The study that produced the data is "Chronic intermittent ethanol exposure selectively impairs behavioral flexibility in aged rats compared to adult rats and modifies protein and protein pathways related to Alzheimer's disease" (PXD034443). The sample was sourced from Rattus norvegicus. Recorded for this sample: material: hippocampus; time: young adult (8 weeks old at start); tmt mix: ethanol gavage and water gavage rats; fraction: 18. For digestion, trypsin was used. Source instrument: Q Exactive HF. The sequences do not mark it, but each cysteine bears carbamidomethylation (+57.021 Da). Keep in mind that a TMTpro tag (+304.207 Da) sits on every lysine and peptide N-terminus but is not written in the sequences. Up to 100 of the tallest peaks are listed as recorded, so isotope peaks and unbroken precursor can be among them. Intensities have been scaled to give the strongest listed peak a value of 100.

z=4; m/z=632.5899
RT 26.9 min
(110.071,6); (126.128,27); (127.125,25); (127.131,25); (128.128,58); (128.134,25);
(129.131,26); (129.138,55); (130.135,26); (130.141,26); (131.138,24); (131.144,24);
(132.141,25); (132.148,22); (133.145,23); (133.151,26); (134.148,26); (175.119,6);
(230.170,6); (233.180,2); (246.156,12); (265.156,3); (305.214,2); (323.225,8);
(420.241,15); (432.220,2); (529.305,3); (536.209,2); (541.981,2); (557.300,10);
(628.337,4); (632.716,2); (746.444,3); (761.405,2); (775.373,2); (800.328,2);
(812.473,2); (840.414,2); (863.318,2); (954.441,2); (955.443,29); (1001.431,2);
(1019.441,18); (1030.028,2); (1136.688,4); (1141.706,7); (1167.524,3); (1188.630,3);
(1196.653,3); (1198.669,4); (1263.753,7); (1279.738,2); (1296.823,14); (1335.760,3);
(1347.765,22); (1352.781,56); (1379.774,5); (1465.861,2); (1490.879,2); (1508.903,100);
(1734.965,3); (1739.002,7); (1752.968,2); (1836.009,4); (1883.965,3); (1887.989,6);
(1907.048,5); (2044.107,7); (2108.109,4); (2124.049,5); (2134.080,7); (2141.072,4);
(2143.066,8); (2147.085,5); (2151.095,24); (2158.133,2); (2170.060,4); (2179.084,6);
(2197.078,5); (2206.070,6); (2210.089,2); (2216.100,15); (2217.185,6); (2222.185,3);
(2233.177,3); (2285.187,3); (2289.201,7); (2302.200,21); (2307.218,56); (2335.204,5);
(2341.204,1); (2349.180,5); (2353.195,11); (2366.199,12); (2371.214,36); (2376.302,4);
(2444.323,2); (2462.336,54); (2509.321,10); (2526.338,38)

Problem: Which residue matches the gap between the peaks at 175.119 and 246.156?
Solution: The interval measures 71.037 and matches alanine (A), residue mass 71.037.

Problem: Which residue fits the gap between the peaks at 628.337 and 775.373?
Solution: The difference is 147.036, which corresponds to methionine (M) with oxidation, residue mass 147.035.

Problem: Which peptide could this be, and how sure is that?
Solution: DHAM[Oxidation]EDPDKKGEAR (high, 99%)

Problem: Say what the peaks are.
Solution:
immonium H	110.071
tag reporter	126.128
tag reporter	127.125
tag reporter	127.131
tag reporter	128.128
tag reporter	128.134
tag reporter	129.131
tag reporter	129.138
tag reporter	130.135
tag reporter	130.141
tag reporter	131.138
tag reporter	131.144
tag reporter	132.141
tag reporter	132.148
tag reporter	133.145
tag reporter	133.151
tag reporter	134.148
y1	175.119
y2	246.156
intact tag	305.214
b1	420.241
y4	432.220
a2	529.305
y9+++	541.981
b2	557.300
b3	628.337
y8-NH3++	746.444
b12+++	761.405
b4	775.373
y9++	812.473
b5-CH4SO	840.414
b6-CH4SO	955.443
b6-H2O	1001.431
b6	1019.441
b8-CH4SO	1167.524
internal PDKKGE	1263.753
y6	1296.823
y8	1508.903
y10-H2O	1734.965
y10	1752.968
y11-CH4SO	1836.009
y12-CH4SO	1907.048
y13-CH4SO	2044.107
y13	2108.109
b13-H2O	2335.204

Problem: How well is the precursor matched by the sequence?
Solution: The m/z calculates to 632.5902, so the error is -0.5 ppm.

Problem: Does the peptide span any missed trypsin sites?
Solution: 2, namely after K9 and K10.

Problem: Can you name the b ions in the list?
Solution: b1, b2, b3, b4, b6 and b12.